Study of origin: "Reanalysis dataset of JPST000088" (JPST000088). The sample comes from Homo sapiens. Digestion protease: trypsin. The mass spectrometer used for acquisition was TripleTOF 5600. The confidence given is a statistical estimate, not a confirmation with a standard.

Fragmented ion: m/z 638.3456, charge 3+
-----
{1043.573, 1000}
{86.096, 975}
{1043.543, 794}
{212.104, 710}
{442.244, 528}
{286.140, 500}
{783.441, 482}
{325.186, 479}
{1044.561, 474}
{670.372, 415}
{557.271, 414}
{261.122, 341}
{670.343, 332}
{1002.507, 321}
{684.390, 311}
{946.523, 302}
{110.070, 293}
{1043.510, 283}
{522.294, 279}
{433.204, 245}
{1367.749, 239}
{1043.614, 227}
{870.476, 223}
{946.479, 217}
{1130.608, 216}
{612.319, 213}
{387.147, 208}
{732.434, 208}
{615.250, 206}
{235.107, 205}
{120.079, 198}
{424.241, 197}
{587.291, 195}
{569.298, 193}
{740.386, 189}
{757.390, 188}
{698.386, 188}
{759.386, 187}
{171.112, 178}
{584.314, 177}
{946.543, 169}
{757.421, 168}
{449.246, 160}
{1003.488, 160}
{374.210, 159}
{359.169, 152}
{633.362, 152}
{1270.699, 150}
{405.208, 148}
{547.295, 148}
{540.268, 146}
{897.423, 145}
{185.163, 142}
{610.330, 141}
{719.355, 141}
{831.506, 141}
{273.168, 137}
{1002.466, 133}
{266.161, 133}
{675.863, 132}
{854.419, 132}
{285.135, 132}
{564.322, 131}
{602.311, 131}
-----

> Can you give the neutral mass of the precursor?
From (m/z − 1.00728) × 3 we get 1912.015 Da.

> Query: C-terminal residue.
Lysine (K).

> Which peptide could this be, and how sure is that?
LGLDFPNLPYLIDGTHK
Conf.: 99%

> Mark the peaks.
y4 = 442.244, y5 = 557.271, y6 = 670.343, y7 = 783.441, y8 = 946.523, y9 = 1043.543, y11 = 1270.699, y12 = 1367.749, b2 = 171.112, b7 = 757.390, b8 = 870.476, b10 = 1130.608, y2-H2O = 266.161, y4-H2O = 424.241, y12-NH3++ = 675.863, internal GLD = 286.140, internal PNL = 325.186, internal LPY = 374.210, internal PNLPYL = 698.386, immonium L/I = 86.096, immonium H = 110.070, immonium F = 120.079

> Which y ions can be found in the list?
y4, y5, y6, y7, y8, y9, y11 and y12.

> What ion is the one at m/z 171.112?
m/z 171.112 is labelled b2, which refers to the first 2 residues (LG), charge 1+.

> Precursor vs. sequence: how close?
Compared with the calculated m/z (638.3438), the error amounts to +2.9 ppm.